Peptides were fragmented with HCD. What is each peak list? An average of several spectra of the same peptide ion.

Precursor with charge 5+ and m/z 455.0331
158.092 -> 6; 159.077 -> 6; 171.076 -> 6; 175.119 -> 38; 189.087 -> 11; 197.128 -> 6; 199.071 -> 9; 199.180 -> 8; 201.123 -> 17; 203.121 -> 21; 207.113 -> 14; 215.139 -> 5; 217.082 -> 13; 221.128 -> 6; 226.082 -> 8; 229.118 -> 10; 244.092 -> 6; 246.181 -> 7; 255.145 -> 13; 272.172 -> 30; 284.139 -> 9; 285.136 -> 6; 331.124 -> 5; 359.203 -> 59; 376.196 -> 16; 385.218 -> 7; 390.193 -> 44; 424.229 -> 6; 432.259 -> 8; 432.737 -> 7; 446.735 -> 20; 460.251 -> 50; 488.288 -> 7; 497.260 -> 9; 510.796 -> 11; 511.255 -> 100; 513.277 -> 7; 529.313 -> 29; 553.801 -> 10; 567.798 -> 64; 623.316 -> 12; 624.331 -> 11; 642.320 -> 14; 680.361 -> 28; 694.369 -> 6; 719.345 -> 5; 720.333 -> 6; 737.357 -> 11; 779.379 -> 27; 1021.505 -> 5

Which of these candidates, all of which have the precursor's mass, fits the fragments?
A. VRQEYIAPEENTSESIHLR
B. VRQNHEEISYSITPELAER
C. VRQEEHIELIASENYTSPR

The answer is C. Number of matched b and y ions: 2 for A, 3 for B and 14 for C.

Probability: 99%
Assignments: 175.119: y(1), 272.172: y(2), 359.203: y(3), 460.251: y(4), 623.316: y(5), 737.357: y(6), 513.277: b(4), 642.320: b(5), 779.379: b(6), 390.193: b(6)++, 446.735: b(7)++, 1021.505: b(8), 511.255: b(8)++, 567.798: b(9)++, 158.092: y(1)-NH3, 255.145: y(2)-NH3, 719.345: y(6)-H2O, 720.333: y(6)-NH3, 694.369: b(12)-H2O++, 159.077: internal-AS, 171.076: internal-TS-H2O, 189.087: internal-TS, 199.071: internal-SE-H2O, 217.082: internal-SE, 226.082: internal-EN-H2O, 244.092: internal-EN, 331.124: internal-SEN